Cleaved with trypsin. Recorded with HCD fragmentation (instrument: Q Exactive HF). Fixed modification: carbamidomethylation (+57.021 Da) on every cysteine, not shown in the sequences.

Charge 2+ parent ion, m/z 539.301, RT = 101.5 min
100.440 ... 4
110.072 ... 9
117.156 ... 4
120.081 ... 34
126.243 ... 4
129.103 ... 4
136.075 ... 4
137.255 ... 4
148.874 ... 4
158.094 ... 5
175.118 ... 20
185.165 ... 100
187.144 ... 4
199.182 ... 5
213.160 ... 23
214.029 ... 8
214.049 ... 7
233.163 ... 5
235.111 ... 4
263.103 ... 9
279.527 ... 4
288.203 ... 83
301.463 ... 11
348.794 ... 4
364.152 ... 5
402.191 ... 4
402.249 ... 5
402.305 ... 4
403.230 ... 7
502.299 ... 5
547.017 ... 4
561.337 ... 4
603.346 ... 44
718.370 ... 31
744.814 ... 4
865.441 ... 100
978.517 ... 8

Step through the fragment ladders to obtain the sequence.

For precursor m/z 539.301 and charge 2+: neutral mass 1076.587 Da.

Reading from the C-terminal end, the y series starts at water plus a proton (19.018):
y1 175.118: +156.100 = R
y2 288.203: +113.085 = L/I
y3 403.230: +115.027 = D
y4 502.299: +99.069 = V
y5 603.346: +101.047 = T
y6 718.370: +115.024 = D
y7 865.441: +147.071 = F
y8 978.517: +113.076 = L/I
Last y ion to MH+: 99.08 = V

The peptide matched here is VIFDTVDLR; its mass is calculated as 1076.587 Da. These steps cannot tell L from I.

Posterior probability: 99%
Explained peaks:
immonium F 120.081
y(1)-17 158.094
y(1) 175.118
a(2) 185.165
b(2) 213.160
int FD 263.103
y(2) 288.203
int FDT 364.152
y(3) 403.230
y(4) 502.299
y(5) 603.346
y(6) 718.370
y(7) 865.441
y(8) 978.517